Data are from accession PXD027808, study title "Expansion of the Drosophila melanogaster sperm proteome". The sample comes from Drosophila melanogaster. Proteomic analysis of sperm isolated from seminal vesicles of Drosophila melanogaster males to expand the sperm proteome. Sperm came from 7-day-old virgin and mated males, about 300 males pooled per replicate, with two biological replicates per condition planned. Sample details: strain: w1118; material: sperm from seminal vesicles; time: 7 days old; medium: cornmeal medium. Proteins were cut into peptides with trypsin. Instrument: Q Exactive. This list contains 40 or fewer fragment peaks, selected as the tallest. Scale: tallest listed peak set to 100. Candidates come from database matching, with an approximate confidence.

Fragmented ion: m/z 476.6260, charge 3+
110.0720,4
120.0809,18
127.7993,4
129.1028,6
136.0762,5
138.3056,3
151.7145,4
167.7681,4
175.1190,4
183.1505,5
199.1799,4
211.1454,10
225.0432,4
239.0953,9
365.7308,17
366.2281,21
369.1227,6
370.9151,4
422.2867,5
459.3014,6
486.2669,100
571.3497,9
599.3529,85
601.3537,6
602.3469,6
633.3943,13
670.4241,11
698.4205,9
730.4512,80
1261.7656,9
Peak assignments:
- 129.10: y1-H2O
- 136.08: Y immonium
- 183.15: internal PL-CO
- 211.15: internal PL
- 365.73: y6++
- 486.27: b4
- 599.35: b5
- 633.39: y5
- 670.42: a6
- 698.42: b6
- 730.45: y6
Leading candidate: RITDLVPPLLYK, probable, 90%
Formula: C68H114N16O17 | Theoretical neutral mass: 1426.8548 Da | Mass error: +1.0 ppm | Matched intensity: 72% | Protein match: Dynein axonemal heavy chain 7 (Dhc36C, A0A6H2EJG3) | Position in protein: 178-189 | Taxon: Drosophila melanogaster | Neutral mass: 1426.856 Da | Order not fixed by the main ion series: R1-D4, P8-K12